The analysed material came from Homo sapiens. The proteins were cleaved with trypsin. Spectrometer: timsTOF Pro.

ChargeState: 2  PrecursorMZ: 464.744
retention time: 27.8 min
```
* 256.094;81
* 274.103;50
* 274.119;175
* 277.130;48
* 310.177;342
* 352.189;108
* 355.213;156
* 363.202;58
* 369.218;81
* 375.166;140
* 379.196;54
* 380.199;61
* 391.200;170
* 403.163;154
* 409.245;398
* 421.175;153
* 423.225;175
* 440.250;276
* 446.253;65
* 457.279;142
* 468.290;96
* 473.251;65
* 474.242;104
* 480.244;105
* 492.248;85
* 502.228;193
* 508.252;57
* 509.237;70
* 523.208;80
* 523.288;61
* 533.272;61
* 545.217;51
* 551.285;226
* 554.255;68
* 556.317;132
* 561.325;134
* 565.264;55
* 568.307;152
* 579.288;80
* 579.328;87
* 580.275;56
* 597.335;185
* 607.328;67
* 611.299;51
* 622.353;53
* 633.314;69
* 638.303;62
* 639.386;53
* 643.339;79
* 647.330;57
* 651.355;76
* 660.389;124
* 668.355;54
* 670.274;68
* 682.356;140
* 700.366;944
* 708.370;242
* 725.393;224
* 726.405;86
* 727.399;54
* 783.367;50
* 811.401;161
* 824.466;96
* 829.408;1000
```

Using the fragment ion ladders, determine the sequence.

Precursor (2+) at m/z 464.744: neutral mass 927.473 Da.

Reading from the C-terminal end, the y series starts at water plus a proton (19.018):
y2 310.177: +291.159 = a gap that fits K + Y (order open)
y3 409.245: +99.068 = V
y4 556.317: +147.072 = F
y5 643.339: +87.022 = S
y6 700.366: +57.027 = G
y7 829.408: +129.042 = E
Taking the last y ion from MH+ leaves 99.07 = V

Partial sequence: VEGSFV<gap 291.159>.

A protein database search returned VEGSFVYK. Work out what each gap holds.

YK weighs 291.158, for the gap of 291.159.
Whole peptide: calculated 927.470 Da, measured 927.473.

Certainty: near certain
Interpreted peaks:
m/z 310.177: y(2)
m/z 409.245: y(3)
m/z 556.317: y(4)
m/z 643.339: y(5)
m/z 700.366: y(6)
m/z 829.408: y(7)
m/z 682.356: y(6)-18
m/z 811.401: y(7)-18
m/z 502.228: b(5)-18
m/z 256.094: internal EGS-18
m/z 274.103: internal EGS
m/z 391.200: internal GSFV
m/z 421.175: internal EGSF